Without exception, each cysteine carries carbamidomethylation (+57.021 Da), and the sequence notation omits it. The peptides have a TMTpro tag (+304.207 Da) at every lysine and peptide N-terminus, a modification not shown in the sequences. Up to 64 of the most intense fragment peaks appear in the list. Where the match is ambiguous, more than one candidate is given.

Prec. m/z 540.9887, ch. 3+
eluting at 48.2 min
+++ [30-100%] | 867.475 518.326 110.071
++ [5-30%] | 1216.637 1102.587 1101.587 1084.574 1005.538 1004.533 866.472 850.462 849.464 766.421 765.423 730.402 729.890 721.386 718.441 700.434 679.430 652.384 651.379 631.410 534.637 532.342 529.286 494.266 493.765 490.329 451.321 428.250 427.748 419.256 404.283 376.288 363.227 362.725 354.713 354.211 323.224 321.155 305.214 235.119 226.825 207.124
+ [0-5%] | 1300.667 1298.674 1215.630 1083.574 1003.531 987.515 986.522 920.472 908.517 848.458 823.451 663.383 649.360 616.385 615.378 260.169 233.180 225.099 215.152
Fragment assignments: H immonium (110.07) | cleaved tag (305.21) | b1 (419.26) | b5 2+ (428.25) | y1 (451.32) | b7 2+ (529.29) | b2 (532.34) | b3 (631.41) | y3 (679.43) | b4-H2O (700.43) | b4 (718.44)
Peptide call: NLVSHSN(deam)IK
Confidence in the match: high, 98%
Other possibilities: none
PTMs: deamidation on N7 | Elemental formula: C59[13C]14H123N15[15N]4O21 | Mass error: -3.0 ppm | Matched intensity: 18% | Cleavages seen: 8 of 8 | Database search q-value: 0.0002 | Protein match: Large ribosomal subunit protein bL28 (rpmB, A0A150WF15) | Taxon: Bdellovibrio bacteriovorus | Precursor neutral mass: 1619.944 Da | Residues whose order the peaks leave open: none

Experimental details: The digestion used trypsin. The instrument was Orbitrap Fusion Lumos.